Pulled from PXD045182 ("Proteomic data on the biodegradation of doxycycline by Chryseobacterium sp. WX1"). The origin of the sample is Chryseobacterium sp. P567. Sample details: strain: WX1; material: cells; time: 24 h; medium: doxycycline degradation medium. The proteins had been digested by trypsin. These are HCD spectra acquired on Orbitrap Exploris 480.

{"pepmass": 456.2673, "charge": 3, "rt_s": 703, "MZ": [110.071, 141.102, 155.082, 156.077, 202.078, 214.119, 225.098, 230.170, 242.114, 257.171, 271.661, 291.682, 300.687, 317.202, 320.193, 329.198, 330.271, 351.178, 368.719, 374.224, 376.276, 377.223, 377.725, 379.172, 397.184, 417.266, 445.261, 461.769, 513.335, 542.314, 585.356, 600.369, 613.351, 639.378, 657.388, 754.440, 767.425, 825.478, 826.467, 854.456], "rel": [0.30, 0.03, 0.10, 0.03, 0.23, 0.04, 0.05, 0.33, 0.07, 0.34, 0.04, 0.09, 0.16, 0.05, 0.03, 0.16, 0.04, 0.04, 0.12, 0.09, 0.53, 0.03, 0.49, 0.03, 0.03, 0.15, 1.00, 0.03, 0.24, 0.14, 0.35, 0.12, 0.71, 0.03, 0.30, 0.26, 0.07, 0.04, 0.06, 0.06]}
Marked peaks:
376.28  y1
513.34  y2
257.17  y2²⁺
600.37  y3
300.69  y3²⁺
657.39  y4
329.20  y4²⁺
754.44  y5
377.73  y5²⁺
825.48  y6
461.77  y7²⁺
317.20  b1
374.22  b2
445.26  b3
542.31  b4
613.35  b5
767.43  b7
854.46  b8
291.68  y3-H2O²⁺
639.38  y4-H2O
320.19  y4-H2O²⁺
368.72  y5-H2O²⁺
417.27  a3
585.36  a5
826.47  a8
155.08  internal-PG
225.10  internal-SH
242.11  internal-PGS
379.17  internal-PGSH
110.07  imm H
230.17  intact tag
Proposed peptide: [TMT6plex]-SGAPAPGSHK[TMT6plex]
Probability correct: 99%
Alternative assignments: none close
Formula: C54[13C]8H101N15[15N]2O17; Theoretical neutral mass: 1365.7770 Da; Precursor mass error: +2.2 ppm; Bonds covered: 9 of 9